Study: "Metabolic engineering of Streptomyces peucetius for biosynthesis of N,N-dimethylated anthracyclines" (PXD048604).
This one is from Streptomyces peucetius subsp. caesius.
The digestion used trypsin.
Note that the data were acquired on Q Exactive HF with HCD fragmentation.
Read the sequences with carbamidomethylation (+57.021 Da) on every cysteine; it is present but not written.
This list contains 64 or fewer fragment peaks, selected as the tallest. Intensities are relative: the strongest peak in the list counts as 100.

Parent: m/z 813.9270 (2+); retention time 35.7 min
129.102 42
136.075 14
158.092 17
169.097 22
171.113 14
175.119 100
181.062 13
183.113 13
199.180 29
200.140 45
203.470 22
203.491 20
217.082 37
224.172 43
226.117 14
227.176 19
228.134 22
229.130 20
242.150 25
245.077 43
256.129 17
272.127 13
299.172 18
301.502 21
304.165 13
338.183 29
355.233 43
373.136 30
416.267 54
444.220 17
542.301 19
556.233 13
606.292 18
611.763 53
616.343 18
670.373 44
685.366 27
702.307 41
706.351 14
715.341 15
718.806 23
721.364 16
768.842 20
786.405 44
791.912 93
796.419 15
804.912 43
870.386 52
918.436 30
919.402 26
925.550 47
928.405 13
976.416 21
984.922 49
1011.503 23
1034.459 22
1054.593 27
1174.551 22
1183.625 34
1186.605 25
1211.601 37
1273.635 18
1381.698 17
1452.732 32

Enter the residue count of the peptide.
Its length is 15 residues.

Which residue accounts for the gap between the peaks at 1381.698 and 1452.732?
gap=71.034; residue=alanine (A); residue mass=71.037

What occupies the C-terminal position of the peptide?
Arginine, written R.

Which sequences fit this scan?
TGEREELPVAEAVAR [near certain]

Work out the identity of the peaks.
158.09 → y1-17
175.12 → y1
229.13 → y2-17
242.15 → int(AVA)
272.13 → int(AEA)
416.27 → y4
444.22 → b4
556.23 → b5-17
606.29 → b11^2
616.34 → y6
670.37 → y12^2
702.31 → b6
804.91 → parent-18^2
925.55 → y9
1011.50 → b9
1054.59 → y10
1183.63 → y11
1211.60 → b11
1381.70 → b13
1452.73 → b14

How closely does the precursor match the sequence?
The theoretical value, m/z 813.9259, yields a relative error of +1.3 ppm.

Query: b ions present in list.
b4, b6, b9, b11, b13 and b14.

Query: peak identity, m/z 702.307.
The peak at m/z 702.307 is assigned to b6, which represents the first 6 residues (TGEREE), charge 1+.

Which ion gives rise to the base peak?
Ion: y1. m/z: 175.119. Corresponds to the last residue (R), charge 1+.